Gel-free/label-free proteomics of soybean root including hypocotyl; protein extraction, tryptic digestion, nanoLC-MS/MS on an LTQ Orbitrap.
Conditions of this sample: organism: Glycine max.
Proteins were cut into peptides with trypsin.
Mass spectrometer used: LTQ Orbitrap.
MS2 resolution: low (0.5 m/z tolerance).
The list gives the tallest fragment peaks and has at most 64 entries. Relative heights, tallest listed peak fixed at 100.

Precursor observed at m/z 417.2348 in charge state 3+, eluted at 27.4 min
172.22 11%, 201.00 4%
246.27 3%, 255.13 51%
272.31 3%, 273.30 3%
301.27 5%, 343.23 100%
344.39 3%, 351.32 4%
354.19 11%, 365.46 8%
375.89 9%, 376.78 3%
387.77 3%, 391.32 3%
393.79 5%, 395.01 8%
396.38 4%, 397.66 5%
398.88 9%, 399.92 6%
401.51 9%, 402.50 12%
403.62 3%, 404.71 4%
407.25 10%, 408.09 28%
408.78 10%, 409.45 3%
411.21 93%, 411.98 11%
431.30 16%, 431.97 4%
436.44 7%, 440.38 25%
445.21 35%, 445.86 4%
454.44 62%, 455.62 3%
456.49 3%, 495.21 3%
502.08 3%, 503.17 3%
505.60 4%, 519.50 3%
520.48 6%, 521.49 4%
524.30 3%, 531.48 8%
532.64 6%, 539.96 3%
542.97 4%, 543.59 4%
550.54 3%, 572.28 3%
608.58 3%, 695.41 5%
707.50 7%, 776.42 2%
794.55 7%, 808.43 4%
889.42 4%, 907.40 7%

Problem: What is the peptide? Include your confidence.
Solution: {"VLHELDSLPAR": "95%"}

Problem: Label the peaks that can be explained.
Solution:
| m/z | ion |
|---|---|
| 246.27 | y2 |
| 343.23 | y3 |
| 172.22 | y3(2+) |
| 456.49 | y4 |
| 272.31 | y5(2+) |
| 519.50 | y9(2+) |
| 707.50 | b6 |
| 354.19 | b6(2+) |
| 794.55 | b7 |
| 454.44 | b8(2+) |
| 445.21 | b8-H2O(2+) |
| 411.21 | parent-H2O(3+) |

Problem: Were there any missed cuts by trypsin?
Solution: Zero.

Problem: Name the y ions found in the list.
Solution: y2, y3, y4, y5 and y9.

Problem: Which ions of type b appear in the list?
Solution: b6, b7 and b8.